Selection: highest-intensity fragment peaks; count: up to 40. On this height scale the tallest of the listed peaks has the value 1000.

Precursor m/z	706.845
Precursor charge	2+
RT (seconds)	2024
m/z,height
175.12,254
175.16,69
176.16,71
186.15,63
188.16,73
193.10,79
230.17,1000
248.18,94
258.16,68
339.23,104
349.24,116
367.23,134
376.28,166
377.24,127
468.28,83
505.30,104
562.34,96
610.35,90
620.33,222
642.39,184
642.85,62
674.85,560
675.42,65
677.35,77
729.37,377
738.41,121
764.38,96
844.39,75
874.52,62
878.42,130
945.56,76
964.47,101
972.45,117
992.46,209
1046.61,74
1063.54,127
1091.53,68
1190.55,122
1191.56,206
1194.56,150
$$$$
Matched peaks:
tag ion 230.17
precursor-CH4SO++ 674.85
y7-CH4SO 729.37
y1 175.12
b3 620.33
b7 992.46
b6 878.42
a8 1063.54
b1 377.24
y9-CH4SO 972.45
a1 349.24
b2 505.30
a7 964.47
b5 764.38
b4 677.35
y8-CH4SO 844.39
y2-CH4SO 258.16
b8 1091.53
Putative peptide: [+229.1629]-FQDGSNNVM[+15.9949]R
Confidence: firm
Elemental formula: C55[13C]4H94N17[15N]O20S
Bond coverage: 9 of 9
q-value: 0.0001
Source protein: Inositol 1,4,5-trisphosphate-gated calcium channel ITPR2 (Itpr2, Q9Z329)
Residues: 910-919
Organism: Mus musculus
Observed mass: 1411.675 Da
Likely also present: [+229.1629]-HTAAQLGEK[+229.1629], 2+, precursor 706.92. Ions: y1 376.28, b2 468.28, y3 562.34, b4 610.35, y4 675.42, b5 738.41, y6 874.52, y7 945.56, y8 1046.61

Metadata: Sample organism: Mus musculus. Triton X-100 insoluble spinal cord fraction, EasyPep trypsin/Lys-C digestion, TMT labelling, pooled, high-pH reversed-phase fractionation into 8 fractions, 135 min nanoLC gradient, Orbitrap Fusion Lumos, MS2 at 50k resolution. Recorded for this sample: material: spinal cord, Triton X-100 insoluble fraction; extract: 0.5% Triton X-100 insoluble fraction. Protein digestion was performed with trypsin. Measured on Orbitrap Fusion Lumos.